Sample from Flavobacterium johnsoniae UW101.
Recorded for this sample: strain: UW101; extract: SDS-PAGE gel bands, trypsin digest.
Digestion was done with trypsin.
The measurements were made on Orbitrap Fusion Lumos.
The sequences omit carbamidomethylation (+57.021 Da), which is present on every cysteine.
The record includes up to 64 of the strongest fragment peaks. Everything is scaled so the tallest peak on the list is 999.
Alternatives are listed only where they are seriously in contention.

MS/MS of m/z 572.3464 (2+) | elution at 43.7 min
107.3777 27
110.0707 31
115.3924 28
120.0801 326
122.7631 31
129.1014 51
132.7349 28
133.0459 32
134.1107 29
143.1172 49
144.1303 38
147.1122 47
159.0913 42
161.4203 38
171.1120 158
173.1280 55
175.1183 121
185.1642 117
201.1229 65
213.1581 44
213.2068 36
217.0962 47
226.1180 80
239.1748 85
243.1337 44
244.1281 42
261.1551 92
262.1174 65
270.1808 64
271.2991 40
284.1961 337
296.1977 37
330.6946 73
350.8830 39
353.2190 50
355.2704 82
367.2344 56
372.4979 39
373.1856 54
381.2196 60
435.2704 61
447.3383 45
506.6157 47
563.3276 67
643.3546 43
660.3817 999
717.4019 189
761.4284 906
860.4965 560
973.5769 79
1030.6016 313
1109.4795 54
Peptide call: LGLVTPQFLR
Match confidence: 99%
Modified residues: none | Theoretical neutral mass: 1142.6812 Da | Precursor error: -2.6 ppm | Share of listed intensity explained: 75% | Bond coverage: 8 of 9 | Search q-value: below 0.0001 | From protein: Sec-independent protein translocase protein TatC (tatC, A5FNA6) | Protein positions: 207-216 | Observed mass: 1142.678 Da | Order not fixed by the main ion series: F8-L9
Ions assigned:
  660.3817 y_5
  761.4284 y_6
  860.4965 y_7
  284.1961 b_3
  120.0801 F immonium
  1030.6016 y_9
  171.1120 b_2
  175.1183 y_1
  185.1642 int. LV-CO
  226.1180 int. PQ
  973.5769 y_8
  330.6946 y_5^2
  563.3276 y_4
  201.1229 int. VT
  270.1808 int. GLV
  435.2704 y_3
  381.2196 y_6^2
  173.1280 int. VT-CO
  373.1856 int. PQF
  143.1172 a_2
  213.1581 int. LV
  643.3546 y_5-NH3